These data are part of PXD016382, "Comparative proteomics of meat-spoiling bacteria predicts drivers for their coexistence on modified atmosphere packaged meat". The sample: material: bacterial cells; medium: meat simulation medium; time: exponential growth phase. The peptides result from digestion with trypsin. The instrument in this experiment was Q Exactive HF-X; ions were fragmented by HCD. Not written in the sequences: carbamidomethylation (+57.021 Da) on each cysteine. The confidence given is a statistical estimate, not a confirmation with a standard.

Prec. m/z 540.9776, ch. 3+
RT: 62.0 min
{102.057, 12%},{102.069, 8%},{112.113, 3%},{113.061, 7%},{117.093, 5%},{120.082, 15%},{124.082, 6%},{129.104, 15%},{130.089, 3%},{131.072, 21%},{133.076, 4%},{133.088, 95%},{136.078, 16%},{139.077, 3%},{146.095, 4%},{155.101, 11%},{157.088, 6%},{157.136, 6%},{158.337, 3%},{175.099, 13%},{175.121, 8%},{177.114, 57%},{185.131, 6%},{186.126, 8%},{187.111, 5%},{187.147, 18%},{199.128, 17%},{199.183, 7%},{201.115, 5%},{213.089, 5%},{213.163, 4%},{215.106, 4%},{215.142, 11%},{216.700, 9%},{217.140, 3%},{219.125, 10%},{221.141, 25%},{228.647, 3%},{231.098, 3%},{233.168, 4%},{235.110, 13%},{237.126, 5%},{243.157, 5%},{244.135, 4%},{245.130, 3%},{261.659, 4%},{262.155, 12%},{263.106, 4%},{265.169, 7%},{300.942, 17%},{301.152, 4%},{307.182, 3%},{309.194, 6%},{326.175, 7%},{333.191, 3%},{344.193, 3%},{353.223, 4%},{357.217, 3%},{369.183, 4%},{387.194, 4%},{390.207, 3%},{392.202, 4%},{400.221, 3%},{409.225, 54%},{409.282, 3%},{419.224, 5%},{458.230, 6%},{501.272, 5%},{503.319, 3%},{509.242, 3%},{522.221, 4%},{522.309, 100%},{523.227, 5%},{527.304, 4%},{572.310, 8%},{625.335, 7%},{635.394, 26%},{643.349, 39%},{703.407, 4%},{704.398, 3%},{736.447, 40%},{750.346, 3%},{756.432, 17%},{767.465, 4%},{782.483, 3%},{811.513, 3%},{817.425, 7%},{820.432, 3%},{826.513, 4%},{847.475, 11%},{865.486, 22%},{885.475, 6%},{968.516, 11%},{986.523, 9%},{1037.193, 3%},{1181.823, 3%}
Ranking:
* GKDVTAAIETILFSR (prob. 0.99)
Modifications: none; Error: +14.0 ppm; Bonds covered: 13 of 14; Neutral mass: 1619.911 Da
Ion assignments: y1 at 175.12, y2 at 262.16, y3 at 409.23, y4 at 522.31, y4^2+ at 261.66, y5 at 635.39, y6 at 736.45, y7 at 865.49, b2 at 186.13, b3 at 301.15, b4 at 400.22, b5 at 501.27, b6 at 572.31, b7 at 643.35, b8 at 756.43, b9 at 885.48, b10 at 986.52, y2-NH3 at 245.13, y3-NH3 at 392.20, y5-H2O^2+ at 309.19, y7-H2O at 847.48, b7-H2O at 625.34, b10-H2O at 968.52, int AI-CO at 157.14, int AI at 185.13, int DV-CO at 187.11, int TI-CO at 187.15, int ET-H2O at 213.09, int DV at 215.11, int TI at 215.14, int ET at 231.10, int FS at 235.11, int TAAI at 357.22, int DVTA at 387.19, imm E at 102.06, imm F at 120.08